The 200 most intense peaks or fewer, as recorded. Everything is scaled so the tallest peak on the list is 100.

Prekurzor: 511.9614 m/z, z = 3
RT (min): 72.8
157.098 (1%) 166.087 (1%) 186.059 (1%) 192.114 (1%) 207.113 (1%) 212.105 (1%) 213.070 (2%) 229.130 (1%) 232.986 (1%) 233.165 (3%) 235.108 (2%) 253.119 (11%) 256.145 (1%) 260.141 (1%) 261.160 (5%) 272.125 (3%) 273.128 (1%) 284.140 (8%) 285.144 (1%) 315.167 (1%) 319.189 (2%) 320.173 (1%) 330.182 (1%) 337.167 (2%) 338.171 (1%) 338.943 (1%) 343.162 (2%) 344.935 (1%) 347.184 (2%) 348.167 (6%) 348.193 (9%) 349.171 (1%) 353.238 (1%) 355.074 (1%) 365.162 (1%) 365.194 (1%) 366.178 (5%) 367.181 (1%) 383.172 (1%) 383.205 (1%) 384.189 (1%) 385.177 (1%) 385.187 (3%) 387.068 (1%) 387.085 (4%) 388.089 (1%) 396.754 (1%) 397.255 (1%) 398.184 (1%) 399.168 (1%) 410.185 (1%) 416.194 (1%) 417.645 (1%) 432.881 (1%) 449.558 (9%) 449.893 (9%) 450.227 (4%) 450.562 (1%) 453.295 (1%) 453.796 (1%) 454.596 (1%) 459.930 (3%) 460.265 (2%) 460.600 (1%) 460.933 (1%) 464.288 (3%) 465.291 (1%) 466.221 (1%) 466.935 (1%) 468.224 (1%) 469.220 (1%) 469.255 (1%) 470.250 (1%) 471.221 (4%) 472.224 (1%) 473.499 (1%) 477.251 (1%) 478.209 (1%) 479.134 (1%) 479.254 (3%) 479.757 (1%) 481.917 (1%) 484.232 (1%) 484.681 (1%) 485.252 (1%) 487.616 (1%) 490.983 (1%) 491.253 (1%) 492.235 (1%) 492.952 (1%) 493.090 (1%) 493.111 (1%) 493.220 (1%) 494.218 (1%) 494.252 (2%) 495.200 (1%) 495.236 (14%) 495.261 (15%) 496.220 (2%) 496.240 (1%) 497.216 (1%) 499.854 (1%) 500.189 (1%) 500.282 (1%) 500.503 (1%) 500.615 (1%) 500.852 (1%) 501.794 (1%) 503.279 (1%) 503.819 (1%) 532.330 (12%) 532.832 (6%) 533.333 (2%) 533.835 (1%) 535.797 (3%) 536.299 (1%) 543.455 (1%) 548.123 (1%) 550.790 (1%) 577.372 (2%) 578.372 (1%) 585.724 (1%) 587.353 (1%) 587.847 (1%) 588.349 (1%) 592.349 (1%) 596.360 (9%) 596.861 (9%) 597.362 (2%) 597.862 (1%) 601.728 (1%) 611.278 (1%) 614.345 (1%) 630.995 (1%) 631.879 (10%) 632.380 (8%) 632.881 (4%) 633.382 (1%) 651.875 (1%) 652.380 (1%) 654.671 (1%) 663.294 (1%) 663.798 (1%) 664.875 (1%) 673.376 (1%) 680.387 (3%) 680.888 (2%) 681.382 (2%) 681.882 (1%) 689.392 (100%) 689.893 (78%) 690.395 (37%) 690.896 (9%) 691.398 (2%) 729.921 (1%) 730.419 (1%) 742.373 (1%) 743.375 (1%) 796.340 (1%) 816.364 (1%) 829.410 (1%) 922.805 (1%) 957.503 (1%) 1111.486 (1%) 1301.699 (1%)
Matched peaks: b2 157.098, int IF-CO 233.165, int IF 261.160, b3 272.125, b3 M+1 273.128, a4 315.167, b4 343.162, y6^2 353.238, y7^2 396.754, y8^2 453.295, y8^2 M+1 453.796, y13^3 459.930, y13^3 M+1 460.265, y13^3 M+2 460.600, y13^3 M+3 460.933, y4 464.288, y4 M+1 465.291, b10-H2O^2 470.250, b5 471.221, b5 M+1 472.224, b10^2 479.254, b10^2 M+1 479.757, y14^3 492.952, y9^2 503.819, y10^2 532.330, y10^2 M+1 532.832, y10^2 M+2 533.333, y10^2 M+3 533.835, b11^2 535.797, b11^2 M+1 536.299, y5 577.372, y5 M+1 578.372, y11-H2O^2 587.353, y11-NH3^2 587.847, y11-NH3^2 M+1 588.349, y11^2 596.360, y11^2 M+1 596.861, y11^2 M+2 597.362, y11^2 M+3 597.862, b7-H2O 611.278, y12^2 631.879, y12^2 M+1 632.380, y12^2 M+2 632.881, y12^2 M+3 633.382, b13^2 673.376, y13-H2O^2 680.387, y13-H2O^2 M+1 680.888, y13^2 689.392, y13^2 M+1 689.893, y13^2 M+2 690.395, y13^2 M+3 690.896, b14^2 729.921, b14^2 M+1 730.419, b8 742.373, b8 M+1 743.375, b9 829.410, b10 957.503
Top candidate: GVDAQGTLSKIFKLG
Confidence in the match: 0.99
Alternatives: none
Modifications: none | Calculated monoisotopic mass: 1532.8562 Da | Intensity explained: 67% | Bonds covered: 13 of 14 | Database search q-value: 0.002 | From protein: Myelin basic protein (MBP, P02686) | Protein's organism: Homo sapiens | Neutral mass: 1532.862 Da | Stretches of unproven order: F12-K13

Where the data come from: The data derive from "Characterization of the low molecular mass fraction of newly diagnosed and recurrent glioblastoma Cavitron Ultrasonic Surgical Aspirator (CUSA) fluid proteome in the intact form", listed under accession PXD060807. Origin (species): Homo sapiens. Experimental condition: material: CUSA fluid from 5-ALA negative periphery; clinical group: newly diagnosed glioblastoma; extract: <10 kDa filtrate, intact peptides (FASP); pooling: pooled across patients. No digest: the peptides were measured without adding a protease. Spectrometer: LTQ Orbitrap Elite.